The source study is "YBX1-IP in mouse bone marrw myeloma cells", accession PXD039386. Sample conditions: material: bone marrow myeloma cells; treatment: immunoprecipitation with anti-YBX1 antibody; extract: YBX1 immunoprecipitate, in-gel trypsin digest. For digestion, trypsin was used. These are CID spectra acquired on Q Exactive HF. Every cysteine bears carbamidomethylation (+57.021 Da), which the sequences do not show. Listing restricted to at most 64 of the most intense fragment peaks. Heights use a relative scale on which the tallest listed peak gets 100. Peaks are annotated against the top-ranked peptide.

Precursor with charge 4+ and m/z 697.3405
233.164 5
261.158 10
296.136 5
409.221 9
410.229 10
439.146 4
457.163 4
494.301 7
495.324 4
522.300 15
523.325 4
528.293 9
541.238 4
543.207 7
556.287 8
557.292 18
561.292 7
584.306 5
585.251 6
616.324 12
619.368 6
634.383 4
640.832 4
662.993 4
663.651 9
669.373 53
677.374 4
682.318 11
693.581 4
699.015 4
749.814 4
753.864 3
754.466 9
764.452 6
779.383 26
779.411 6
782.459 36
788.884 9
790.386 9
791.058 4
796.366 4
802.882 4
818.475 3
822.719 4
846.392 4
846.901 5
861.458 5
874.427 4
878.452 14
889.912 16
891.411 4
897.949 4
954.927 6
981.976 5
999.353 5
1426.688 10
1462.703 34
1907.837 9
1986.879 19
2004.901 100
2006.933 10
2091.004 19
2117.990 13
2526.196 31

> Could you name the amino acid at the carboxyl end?
Arginine (R)

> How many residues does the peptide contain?
It contains 23 residues.

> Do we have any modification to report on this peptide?
No modification to report.

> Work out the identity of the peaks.
616.324 y4, 779.383 y5 +Y, 878.452 y6 +V, 561.292 y8++ +DK, 1462.703 y11 +PED, 788.884 y12++ +N, 846.392 y13++ +D, 889.912 y14++ +S, 1907.837 y15 +E, 2004.901 y16 +P, 2117.990 y17 +I, 2526.196 y21, 261.158 b2 +FI, 556.287 b5 +SAH, 669.373 b6 +L, 782.459 b7 +I, 1986.879 y16-H2O, 764.452 b7-H2O, 233.164 a2, 528.293 a5, 754.466 a7, 296.136 internal SAH, 409.221 internal ISAH, 543.207 internal PESDN, 585.251 internal PEDDK, 846.901 y13++ isotope

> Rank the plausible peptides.
FISAHLIPESDNPEDDKVYFFFR
Posterior probability: 0.99

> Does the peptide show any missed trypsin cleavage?
1 left uncut: after K17.